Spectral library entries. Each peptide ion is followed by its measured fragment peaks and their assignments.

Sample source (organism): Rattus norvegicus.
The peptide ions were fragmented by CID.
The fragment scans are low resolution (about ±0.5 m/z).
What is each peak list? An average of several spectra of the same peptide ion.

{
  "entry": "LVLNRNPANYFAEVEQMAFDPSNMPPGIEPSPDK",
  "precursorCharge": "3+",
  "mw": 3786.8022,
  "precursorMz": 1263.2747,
  "mz": [543.30, 654.40, 672.40, 733.60, 842.50, 939.50, 995.70, 1018.50, 1022.60, 1031.30, 1032.20, 1036.50, 1037.50, 1038.50, 1090.70, 1093.90, 1094.70, 1095.80, 1096.60, 1104.50, 1105.20, 1153.40, 1155.60, 1162.30, 1163.20, 1167.50, 1168.60, 1228.60, 1243.80, 1245.50, 1246.40, 1302.80, 1311.40, 1311.80, 1368.00, 1368.70, 1373.70, 1376.90, 1377.80, 1378.80, 1465.60, 1466.60, 1467.60, 1502.80, 1550.20, 1551.30, 1559.00, 1559.80, 1561.20, 1580.60, 1581.60, 1582.70, 1601.80, 1602.80, 1614.80, 1615.50, 1623.50, 1624.40, 1715.30, 1716.80, 1727.70, 1728.70, 1730.80, 1798.80],
  "height": [10, 8, 13, 11, 5, 5, 8, 6, 6, 15, 6, 89, 36, 8, 4, 5, 4, 7, 7, 15, 17, 4, 5, 48, 15, 10, 7, 5, 6, 9, 6, 7, 8, 5, 17, 12, 5, 100, 48, 7, 38, 22, 8, 7, 9, 4, 43, 24, 6, 25, 15, 6, 11, 8, 6, 5, 33, 22, 6, 4, 9, 6, 5, 5],
  "ion": ["y5", "y6-H2O", "y6", "y14^2", "y8", "y9", "b17^2", "y10-H2O", "", "b18^2", "", "y10", "y10 iso1", "", "", "y20^2", "", "", "", "b19^2", "", "", "b10", "b20^2", "", "y11", "y11 iso1", "", "y23^2", "b22-H2O^2 or b22-NH3^2", "", "b11", "b23^2", "", "b24-H2O^2 or b24-NH3^2", "y13", "b12", "b24^2", "", "", "y14", "y14 iso1", "", "b13", "b28-NH3^2 or b28-H2O^2", "", "b28^2", "", "", "y15", "y15 iso1", "", "b14", "b14 iso1", "", "", "b29^2", "", "b31^2", "", "y16", "y16 iso1", "b15", "y17"]
}
Conf.: 0.99

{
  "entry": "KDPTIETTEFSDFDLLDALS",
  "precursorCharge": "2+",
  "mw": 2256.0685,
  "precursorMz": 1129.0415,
  "mz": [555.30, 684.40, 785.50, 806.30, 886.40, 887.40, 893.30, 903.30, 918.20, 927.20, 946.80, 953.40, 956.00, 966.60, 975.70, 984.70, 990.30, 993.90, 997.40, 1002.20, 1003.30, 1010.90, 1011.20, 1012.50, 1015.40, 1016.50, 1020.10, 1045.70, 1049.80, 1053.80, 1054.80, 1058.70, 1062.50, 1067.70, 1068.50, 1076.70, 1077.60, 1095.30, 1097.50, 1101.60, 1102.50, 1110.90, 1111.30, 1162.50, 1163.50, 1242.40, 1243.50, 1249.60, 1250.60, 1364.60, 1365.50, 1371.40, 1511.60, 1512.70, 1573.60, 1597.60, 1626.60, 1627.70, 1702.60, 1703.70, 1739.70, 1740.70, 1852.80, 1853.80],
  "height": [10, 8, 6, 4, 11, 5, 4, 5, 5, 6, 5, 5, 8, 4, 6, 21, 10, 5, 5, 10, 7, 15, 22, 6, 29, 9, 31, 5, 5, 6, 5, 28, 7, 61, 13, 100, 7, 9, 5, 6, 5, 10, 13, 20, 7, 12, 5, 10, 4, 11, 5, 5, 9, 5, 5, 5, 9, 5, 9, 5, 9, 5, 11, 7],
  "ion": ["b5", "b6", "", "", "b8", "b8 iso1", "y8", "", "", "", "", "", "", "", "", "", "y9-H2O", "", "b9-H2O", "", "", "", "", "", "b9", "b9 iso1", "b18^2", "", "", "", "", "", "", "b19-H2O^2", "", "b19^2", "", "y10", "", "", "", "", "", "b10", "b10 iso1", "y11", "y11 iso1", "b11", "b11 iso1", "b12", "b12 iso1", "", "b13", "b13 iso1", "y14", "", "b14", "b14 iso1", "y15", "y15 iso1", "b15", "b15 iso1", "b16", "b16 iso1"]
}
Conf.: 0.99

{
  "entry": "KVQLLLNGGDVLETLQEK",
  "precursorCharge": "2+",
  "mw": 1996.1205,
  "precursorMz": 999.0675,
  "mz": [387.30, 517.30, 582.40, 618.30, 619.40, 695.50, 696.50, 729.40, 747.40, 748.50, 792.50, 793.50, 809.50, 810.50, 860.40, 861.50, 876.70, 877.30, 909.70, 917.60, 925.90, 926.70, 947.50, 959.50, 960.50, 980.70, 981.40, 982.30, 1038.50, 1039.60, 1074.50, 1131.50, 1132.50, 1137.60, 1138.60, 1188.50, 1189.50, 1190.50, 1233.60, 1250.60, 1251.60, 1285.60, 1286.50, 1302.60, 1303.60, 1304.60, 1362.60, 1379.70, 1380.70, 1381.70, 1398.60, 1415.60, 1416.60, 1417.70, 1480.70, 1528.70, 1529.70, 1576.80, 1593.80, 1594.80, 1641.80, 1642.80, 1721.90, 1722.80],
  "height": [9, 12, 25, 44, 12, 39, 13, 9, 33, 11, 19, 9, 15, 10, 38, 16, 14, 9, 9, 10, 13, 10, 13, 47, 20, 12, 31, 25, 26, 13, 13, 25, 14, 22, 13, 83, 45, 12, 11, 25, 15, 16, 9, 100, 60, 16, 12, 33, 23, 9, 11, 80, 53, 15, 11, 29, 21, 9, 18, 14, 14, 11, 11, 9],
  "ion": ["", "y4", "b5", "y5", "y5 iso1", "b6", "b6 iso1", "y6-H2O", "y6", "y6 iso1", "b7-NH3", "b7-NH3 iso1", "b7", "b7 iso1", "y7", "y7 iso1", "", "", "", "", "b17^2 or y17-H2O^2", "", "", "y8", "y8 iso1", "", "", "", "b10", "b10 iso1", "y9", "y10", "y10 iso1", "b11", "b11 iso1", "y11", "y11 iso1", "", "b12-NH3", "b12", "b12 iso1", "y12-NH3", "y12-NH3 iso1", "y12", "y12 iso1", "", "b13-NH3", "b13", "b13 iso1", "", "y13-NH3", "y13", "y13 iso1", "", "b14", "y14", "y14 iso1", "b15-NH3", "b15", "b15 iso1", "y15", "y15 iso1", "b16", "b16 iso1"]
}
Conf.: 0.99

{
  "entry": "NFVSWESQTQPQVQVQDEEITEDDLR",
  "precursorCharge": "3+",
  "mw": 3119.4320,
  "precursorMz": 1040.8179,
  "mz": [518.30, 647.30, 731.50, 746.30, 748.30, 749.30, 795.50, 796.50, 845.10, 861.60, 862.60, 880.10, 909.20, 935.50, 948.80, 949.60, 957.60, 958.50, 978.30, 987.40, 990.40, 997.90, 998.80, 1004.50, 1009.90, 1012.80, 1013.50, 1015.10, 1018.60, 1019.40, 1021.70, 1022.50, 1023.40, 1024.40, 1025.60, 1072.20, 1079.30, 1118.40, 1119.60, 1171.30, 1172.40, 1178.20, 1179.50, 1180.20, 1187.30, 1188.00, 1189.40, 1190.50, 1191.50, 1207.40, 1208.40, 1209.50, 1234.60, 1235.40, 1244.30, 1337.50, 1362.60, 1363.60, 1380.90, 1461.70, 1473.90, 1531.60, 1532.60, 1589.70],
  "height": [3, 3, 2, 3, 10, 3, 9, 3, 4, 7, 3, 3, 4, 3, 5, 2, 100, 33, 3, 2, 3, 5, 3, 3, 2, 3, 5, 5, 3, 3, 12, 8, 6, 5, 3, 5, 4, 2, 3, 2, 2, 4, 7, 5, 4, 3, 10, 7, 3, 33, 15, 3, 5, 2, 3, 3, 5, 2, 6, 3, 2, 5, 3, 2],
  "ion": ["y4", "y5", "", "b6-NH3", "y6", "y6 iso1", "y13^2", "", "y14^2", "y7", "y7 iso1", "b15^2", "", "", "", "", "y16^2", "", "b8", "", "y8", "", "", "", "", "", "", "", "", "", "y17^2", "", "", "", "", "y18^2", "", "", "y9", "", "", "", "", "", "", "", "b10-H2O", "", "", "b10", "b10 iso1", "", "y10", "y10 iso1", "y21^2", "", "y11", "y11 iso1", "", "y12", "", "b13", "b13 iso1", "y13"]
}
Conf.: 0.99

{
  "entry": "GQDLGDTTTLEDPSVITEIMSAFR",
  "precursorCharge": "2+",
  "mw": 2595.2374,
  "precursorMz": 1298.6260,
  "mz": [480.30, 586.40, 611.40, 687.40, 724.40, 853.40, 871.40, 889.40, 954.50, 955.50, 966.50, 984.40, 985.40, 1002.40, 1003.40, 1067.50, 1068.50, 1069.60, 1095.40, 1096.50, 1113.40, 1114.40, 1131.40, 1132.40, 1148.60, 1166.60, 1210.50, 1211.50, 1228.40, 1229.40, 1246.40, 1247.40, 1248.50, 1262.70, 1272.40, 1279.30, 1280.80, 1281.40, 1282.40, 1350.60, 1351.70, 1352.70, 1465.60, 1466.70, 1467.70, 1511.60, 1529.60, 1530.50, 1576.70, 1577.70, 1594.70, 1595.70, 1596.80, 1642.60, 1643.70, 1707.70, 1708.80, 1709.70, 1808.80, 1809.80, 1810.80, 1909.90, 1911.00, 1985.90],
  "height": [5, 4, 9, 4, 10, 7, 4, 4, 19, 8, 6, 8, 4, 9, 4, 27, 13, 4, 7, 4, 10, 6, 12, 5, 6, 5, 5, 4, 9, 8, 44, 20, 5, 4, 9, 6, 16, 14, 8, 100, 58, 17, 53, 34, 10, 5, 9, 6, 5, 4, 40, 28, 10, 6, 4, 18, 14, 6, 14, 11, 4, 11, 8, 4],
  "ion": ["y4", "", "", "", "y6 or y13-H2O^2", "y7", "b9-H2O", "b9", "y8", "", "", "b10-H2O", "", "b10", "b10 iso1", "y9", "y9 iso1", "", "", "", "b11-H2O", "", "b11", "b11 iso1", "", "y10", "", "", "b12-H2O", "", "b12", "b12 iso1", "", "", "", "", "", "", "", "y12", "y12 iso1", "", "y13", "y13 iso1", "", "b15-H2O", "b15", "b15 iso1", "y14-H2O", "", "y14", "y14 iso1", "", "b16", "b16 iso1", "y15", "y15 iso1", "", "y16", "y16 iso1", "", "y17", "y17 iso1", "b19"]
}
Conf.: 0.99